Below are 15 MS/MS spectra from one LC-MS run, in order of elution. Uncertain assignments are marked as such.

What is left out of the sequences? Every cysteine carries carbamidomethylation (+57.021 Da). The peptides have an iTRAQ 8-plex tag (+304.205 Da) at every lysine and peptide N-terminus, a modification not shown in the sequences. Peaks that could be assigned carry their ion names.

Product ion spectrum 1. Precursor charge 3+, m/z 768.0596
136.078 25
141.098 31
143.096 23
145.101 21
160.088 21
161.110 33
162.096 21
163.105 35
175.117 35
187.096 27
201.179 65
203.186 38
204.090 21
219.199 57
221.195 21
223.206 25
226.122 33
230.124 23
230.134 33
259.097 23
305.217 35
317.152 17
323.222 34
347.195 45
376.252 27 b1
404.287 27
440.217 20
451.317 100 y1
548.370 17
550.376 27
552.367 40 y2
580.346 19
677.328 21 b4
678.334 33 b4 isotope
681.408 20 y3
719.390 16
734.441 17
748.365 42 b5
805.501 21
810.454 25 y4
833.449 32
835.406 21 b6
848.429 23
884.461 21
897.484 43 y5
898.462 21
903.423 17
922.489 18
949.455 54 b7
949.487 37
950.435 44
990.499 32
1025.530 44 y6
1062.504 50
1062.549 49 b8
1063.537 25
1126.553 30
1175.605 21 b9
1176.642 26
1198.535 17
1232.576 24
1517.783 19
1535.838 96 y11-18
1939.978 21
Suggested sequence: AGEDASNIITQSEETK as its M+1 isotope [likely, 80%] or AGEDASN(deam)IITQSEETK [unlikely, 10%]
The extra dalton could be deamidation or an isotope peak.

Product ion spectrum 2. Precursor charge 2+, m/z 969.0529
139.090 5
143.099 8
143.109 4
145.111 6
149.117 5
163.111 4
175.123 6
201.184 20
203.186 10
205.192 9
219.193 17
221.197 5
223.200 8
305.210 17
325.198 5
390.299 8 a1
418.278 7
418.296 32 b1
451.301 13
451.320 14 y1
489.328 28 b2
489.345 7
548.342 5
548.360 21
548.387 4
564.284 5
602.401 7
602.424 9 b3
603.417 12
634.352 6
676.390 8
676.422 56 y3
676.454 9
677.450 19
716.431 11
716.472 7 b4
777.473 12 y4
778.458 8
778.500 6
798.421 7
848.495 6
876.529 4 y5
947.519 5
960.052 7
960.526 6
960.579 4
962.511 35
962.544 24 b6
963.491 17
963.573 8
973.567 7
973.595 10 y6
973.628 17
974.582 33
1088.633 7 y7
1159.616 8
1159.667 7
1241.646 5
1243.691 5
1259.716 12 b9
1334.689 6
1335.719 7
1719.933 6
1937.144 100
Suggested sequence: IAINMDPVTPQK as its M+2 isotope [confident, 98%]
Molecular formula: C72[13C]14H147N21[15N]2O24S | Monoisotopic mass: 1934.1120 Da

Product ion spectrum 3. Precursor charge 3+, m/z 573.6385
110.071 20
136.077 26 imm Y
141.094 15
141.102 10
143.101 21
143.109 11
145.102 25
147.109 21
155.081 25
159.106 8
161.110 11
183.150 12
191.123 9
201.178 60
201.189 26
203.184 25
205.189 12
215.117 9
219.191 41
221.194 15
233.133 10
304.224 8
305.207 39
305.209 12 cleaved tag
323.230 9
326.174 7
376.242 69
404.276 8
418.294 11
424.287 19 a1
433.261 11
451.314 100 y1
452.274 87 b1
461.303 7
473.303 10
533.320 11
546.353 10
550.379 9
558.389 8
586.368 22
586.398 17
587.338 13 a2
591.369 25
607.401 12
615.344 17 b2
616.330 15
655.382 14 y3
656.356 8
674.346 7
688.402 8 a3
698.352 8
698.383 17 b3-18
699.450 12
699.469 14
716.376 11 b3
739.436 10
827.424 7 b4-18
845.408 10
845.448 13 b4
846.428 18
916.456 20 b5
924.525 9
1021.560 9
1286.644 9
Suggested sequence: FYTEAFGM(ox)K as its M+1 isotope [confident, 99%]
Molecular formula: C66[13C]14H120N16[15N]2O21S | Monoisotopic mass: 1716.9007 Da

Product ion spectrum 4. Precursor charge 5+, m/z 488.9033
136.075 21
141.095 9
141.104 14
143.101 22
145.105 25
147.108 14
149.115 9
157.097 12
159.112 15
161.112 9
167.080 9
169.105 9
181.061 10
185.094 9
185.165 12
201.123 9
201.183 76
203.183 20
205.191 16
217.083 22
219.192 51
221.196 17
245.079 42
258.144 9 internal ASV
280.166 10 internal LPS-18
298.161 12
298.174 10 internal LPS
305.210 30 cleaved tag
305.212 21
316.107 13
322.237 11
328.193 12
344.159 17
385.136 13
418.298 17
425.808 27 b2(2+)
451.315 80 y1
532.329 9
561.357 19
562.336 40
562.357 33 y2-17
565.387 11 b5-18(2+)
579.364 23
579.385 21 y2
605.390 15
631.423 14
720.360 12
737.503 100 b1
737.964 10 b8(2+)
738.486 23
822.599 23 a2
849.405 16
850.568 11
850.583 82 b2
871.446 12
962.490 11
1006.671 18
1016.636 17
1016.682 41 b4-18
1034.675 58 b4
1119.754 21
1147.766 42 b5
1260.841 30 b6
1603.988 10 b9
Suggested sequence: KLPSILVDEASVQK as its M+1 isotope [confident, 99%]
Molecular formula: C89[13C]21H191N26[15N]3O31 | Monoisotopic mass: 2438.4876 Da

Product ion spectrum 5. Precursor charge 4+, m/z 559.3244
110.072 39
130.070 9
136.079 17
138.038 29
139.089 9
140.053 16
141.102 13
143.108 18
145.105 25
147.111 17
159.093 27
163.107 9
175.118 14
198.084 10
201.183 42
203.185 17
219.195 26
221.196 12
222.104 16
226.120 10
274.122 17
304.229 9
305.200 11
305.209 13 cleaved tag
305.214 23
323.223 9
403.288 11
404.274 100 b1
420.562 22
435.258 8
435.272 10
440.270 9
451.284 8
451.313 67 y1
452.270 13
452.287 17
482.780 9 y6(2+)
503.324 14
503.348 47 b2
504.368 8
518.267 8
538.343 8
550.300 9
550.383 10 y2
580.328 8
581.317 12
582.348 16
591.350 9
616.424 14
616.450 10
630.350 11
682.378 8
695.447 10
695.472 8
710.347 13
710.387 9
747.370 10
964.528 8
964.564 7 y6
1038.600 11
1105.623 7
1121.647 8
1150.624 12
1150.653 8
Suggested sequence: VVVYVYELIDGEVK as its M+1 isotope [possible, 45%]

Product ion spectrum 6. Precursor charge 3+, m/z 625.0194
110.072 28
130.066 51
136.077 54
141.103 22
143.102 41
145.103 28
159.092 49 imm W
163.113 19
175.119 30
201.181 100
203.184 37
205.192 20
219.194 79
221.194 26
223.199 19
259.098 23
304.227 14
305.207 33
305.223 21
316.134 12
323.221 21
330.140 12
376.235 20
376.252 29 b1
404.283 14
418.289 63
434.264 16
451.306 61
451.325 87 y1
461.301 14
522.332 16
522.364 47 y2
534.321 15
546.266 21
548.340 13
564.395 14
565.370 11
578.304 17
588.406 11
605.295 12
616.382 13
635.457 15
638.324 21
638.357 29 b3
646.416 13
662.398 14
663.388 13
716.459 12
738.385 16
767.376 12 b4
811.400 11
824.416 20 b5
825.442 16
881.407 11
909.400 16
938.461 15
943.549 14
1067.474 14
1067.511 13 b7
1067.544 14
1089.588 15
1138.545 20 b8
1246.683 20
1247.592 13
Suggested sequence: AFDEGWGAVIAK as its M+1 isotope [confident, 99%]
Molecular formula: C73[13C]14H134N20[15N]2O23 | Monoisotopic mass: 1871.0403 Da

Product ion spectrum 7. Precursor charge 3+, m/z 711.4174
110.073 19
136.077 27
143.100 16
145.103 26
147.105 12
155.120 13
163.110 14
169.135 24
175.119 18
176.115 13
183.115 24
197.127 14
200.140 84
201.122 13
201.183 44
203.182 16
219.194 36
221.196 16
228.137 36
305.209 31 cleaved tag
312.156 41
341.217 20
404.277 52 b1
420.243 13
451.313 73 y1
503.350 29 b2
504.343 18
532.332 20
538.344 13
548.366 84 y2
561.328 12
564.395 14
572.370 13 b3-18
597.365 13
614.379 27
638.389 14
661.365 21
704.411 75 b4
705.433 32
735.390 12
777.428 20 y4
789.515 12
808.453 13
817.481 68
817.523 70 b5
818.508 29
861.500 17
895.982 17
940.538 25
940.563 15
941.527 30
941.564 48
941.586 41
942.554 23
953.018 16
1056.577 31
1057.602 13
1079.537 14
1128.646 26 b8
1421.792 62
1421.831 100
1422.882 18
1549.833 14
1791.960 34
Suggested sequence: VVSNIPVDILDNPK as its M+1 isotope [confident, 99%]
Molecular formula: C82[13C]14H163N23[15N]2O28 | Monoisotopic mass: 2130.2510 Da

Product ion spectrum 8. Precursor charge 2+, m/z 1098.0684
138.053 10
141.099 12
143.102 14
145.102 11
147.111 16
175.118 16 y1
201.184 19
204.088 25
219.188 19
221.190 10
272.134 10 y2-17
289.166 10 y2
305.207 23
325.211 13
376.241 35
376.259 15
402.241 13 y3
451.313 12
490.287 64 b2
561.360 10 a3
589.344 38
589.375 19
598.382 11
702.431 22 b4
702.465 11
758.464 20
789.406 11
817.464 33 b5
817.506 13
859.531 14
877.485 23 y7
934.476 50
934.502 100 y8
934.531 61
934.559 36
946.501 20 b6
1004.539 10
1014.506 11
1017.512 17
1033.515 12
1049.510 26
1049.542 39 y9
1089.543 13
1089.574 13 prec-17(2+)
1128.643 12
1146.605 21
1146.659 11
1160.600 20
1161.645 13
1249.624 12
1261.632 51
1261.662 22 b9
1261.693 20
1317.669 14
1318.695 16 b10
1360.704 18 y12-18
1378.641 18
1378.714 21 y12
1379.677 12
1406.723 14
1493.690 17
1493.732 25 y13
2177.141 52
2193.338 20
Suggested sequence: ANVLDESLN(deam)GLSFQINR [confident, 99%]
Molecular formula: C88[13C]7H155N26[15N]O32 | Monoisotopic mass: 2194.1537 Da | Precursor error: -14.3 ppm

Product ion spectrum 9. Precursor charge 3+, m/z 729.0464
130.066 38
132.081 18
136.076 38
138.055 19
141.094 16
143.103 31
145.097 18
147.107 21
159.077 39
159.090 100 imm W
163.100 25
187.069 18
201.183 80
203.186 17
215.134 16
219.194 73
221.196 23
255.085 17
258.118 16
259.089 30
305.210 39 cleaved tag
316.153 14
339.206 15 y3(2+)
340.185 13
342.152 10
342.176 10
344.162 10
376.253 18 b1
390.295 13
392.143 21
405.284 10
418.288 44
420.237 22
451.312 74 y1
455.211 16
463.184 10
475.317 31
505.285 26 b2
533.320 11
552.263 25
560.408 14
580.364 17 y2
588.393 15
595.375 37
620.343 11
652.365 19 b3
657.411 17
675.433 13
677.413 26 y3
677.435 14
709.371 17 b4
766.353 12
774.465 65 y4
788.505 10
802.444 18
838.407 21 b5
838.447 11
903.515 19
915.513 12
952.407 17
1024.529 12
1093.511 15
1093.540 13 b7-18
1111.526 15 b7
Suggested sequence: AEFGEWSWLPPEK as its M+1 isotope [confident, 99%]
Molecular formula: C90[13C]14H150N22[15N]2O27 | Monoisotopic mass: 2183.1513 Da

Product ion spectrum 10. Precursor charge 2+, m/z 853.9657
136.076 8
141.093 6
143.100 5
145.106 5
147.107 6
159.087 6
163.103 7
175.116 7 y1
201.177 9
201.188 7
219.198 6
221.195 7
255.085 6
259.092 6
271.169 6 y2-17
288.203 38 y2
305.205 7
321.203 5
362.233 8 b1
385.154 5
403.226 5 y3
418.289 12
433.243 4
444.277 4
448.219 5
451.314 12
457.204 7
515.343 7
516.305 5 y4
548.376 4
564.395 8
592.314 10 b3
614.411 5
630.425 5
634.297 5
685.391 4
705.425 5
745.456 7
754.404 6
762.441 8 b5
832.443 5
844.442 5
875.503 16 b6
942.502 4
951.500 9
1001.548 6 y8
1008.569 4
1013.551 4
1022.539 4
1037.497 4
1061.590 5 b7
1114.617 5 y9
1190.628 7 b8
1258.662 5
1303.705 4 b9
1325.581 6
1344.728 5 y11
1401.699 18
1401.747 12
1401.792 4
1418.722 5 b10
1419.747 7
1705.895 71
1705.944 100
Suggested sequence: GTELGIWELDLR as its M+1 isotope [confident, 99%]
Molecular formula: C70[13C]7H124N19[15N]O23 | Monoisotopic mass: 1704.9353 Da

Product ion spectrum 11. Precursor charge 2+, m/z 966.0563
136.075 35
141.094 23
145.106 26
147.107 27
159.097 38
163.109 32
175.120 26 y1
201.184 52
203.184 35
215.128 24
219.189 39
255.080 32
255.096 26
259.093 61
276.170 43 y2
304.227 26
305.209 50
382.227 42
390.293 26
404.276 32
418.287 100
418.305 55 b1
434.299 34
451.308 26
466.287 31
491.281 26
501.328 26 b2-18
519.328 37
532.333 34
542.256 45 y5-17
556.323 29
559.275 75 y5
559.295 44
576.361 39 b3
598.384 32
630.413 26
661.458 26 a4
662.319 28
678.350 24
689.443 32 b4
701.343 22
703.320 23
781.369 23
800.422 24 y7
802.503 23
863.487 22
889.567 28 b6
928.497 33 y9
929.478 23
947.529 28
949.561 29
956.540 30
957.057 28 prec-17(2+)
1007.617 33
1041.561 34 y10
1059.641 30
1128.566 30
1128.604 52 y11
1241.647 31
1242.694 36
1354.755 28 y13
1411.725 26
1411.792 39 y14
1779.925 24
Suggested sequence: LTGILSLGALQPGETR as its M+1 isotope [confident, 99%]
Molecular formula: C78[13C]7H148N23[15N]O26 | Monoisotopic mass: 1929.1202 Da

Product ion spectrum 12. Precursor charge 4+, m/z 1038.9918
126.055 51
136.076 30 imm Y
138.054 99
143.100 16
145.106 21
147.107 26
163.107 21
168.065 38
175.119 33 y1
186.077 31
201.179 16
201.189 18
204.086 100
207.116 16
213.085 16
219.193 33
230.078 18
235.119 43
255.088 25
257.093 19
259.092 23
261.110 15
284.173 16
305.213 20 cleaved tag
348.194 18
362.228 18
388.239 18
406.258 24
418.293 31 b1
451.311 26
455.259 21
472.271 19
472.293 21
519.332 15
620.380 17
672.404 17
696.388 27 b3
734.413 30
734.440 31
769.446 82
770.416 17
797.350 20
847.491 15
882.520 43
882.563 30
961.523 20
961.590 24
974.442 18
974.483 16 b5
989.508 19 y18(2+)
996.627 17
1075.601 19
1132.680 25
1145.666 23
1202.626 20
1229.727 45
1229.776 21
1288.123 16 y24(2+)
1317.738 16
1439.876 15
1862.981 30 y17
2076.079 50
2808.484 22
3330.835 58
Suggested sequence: IYDYDVYNDLGNPDVDN(deam)SLARPILGGSSEYPYPR [possible, 50%]

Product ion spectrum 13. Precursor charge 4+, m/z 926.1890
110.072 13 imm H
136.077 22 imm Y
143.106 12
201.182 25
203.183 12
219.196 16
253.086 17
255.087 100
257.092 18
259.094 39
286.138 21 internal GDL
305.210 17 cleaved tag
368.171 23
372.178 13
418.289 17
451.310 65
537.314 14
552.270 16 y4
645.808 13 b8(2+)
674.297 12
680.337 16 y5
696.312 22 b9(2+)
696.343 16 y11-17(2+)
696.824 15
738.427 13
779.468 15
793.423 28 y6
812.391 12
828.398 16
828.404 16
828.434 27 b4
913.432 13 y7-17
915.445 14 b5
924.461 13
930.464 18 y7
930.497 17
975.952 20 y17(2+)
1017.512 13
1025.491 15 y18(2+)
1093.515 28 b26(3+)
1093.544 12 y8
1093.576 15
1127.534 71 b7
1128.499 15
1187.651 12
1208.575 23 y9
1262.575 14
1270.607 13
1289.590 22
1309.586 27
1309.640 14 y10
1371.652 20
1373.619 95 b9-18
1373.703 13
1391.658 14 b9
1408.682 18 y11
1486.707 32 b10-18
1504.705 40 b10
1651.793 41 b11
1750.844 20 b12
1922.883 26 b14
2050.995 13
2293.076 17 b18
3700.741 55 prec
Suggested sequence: RHDDSPDYTIFVGDLAADVTDYHLQETFR as its M+1 isotope [confident, 99%]
Molecular formula: C157[13C]7H242N43[15N]O54 | Monoisotopic mass: 3699.7748 Da

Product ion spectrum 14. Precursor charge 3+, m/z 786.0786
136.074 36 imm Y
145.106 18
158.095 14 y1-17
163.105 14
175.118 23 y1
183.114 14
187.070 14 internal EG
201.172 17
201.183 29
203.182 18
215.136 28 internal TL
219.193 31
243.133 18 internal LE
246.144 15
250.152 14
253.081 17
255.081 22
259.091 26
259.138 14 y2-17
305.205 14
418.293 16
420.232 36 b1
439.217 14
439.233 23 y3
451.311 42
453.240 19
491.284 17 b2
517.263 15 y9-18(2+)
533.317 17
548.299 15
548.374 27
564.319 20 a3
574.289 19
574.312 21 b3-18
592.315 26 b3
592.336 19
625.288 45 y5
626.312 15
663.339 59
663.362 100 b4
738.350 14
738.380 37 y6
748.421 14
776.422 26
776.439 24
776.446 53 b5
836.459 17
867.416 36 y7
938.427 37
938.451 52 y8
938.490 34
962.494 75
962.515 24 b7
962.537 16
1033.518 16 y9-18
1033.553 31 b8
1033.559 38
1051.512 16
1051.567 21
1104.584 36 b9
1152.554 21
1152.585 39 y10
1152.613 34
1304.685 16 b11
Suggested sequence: DATALEGAAVTLAELGEYTR as its M+1 isotope [confident, 99%]
Molecular formula: C95[13C]7H167N26[15N]O36 | Monoisotopic mass: 2354.2272 Da

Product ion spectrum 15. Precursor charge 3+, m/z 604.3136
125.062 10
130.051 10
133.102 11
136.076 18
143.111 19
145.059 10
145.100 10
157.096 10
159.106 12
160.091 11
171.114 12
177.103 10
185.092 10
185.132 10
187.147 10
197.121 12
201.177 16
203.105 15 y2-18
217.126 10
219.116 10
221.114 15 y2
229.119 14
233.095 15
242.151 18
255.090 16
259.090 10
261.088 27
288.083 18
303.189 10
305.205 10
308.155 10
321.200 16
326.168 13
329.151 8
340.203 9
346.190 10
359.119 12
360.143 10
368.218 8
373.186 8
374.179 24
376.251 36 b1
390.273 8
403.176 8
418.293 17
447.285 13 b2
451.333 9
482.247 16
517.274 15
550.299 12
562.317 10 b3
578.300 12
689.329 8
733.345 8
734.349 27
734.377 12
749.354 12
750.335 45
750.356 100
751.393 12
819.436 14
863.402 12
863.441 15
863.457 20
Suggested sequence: AAN(deam)GDIVAAIM(ox)ELTT [unlikely, 25%]

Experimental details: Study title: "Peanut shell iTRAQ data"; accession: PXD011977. Taxon: Arachis hypogaea. Conditions of this sample: run type: fraction series; material: shell; extract: high-pH reversed-phase peptide fraction; itraq channels: mixed treatment conditions. The digestion used trypsin. Instrument of acquisition: TripleTOF 5600.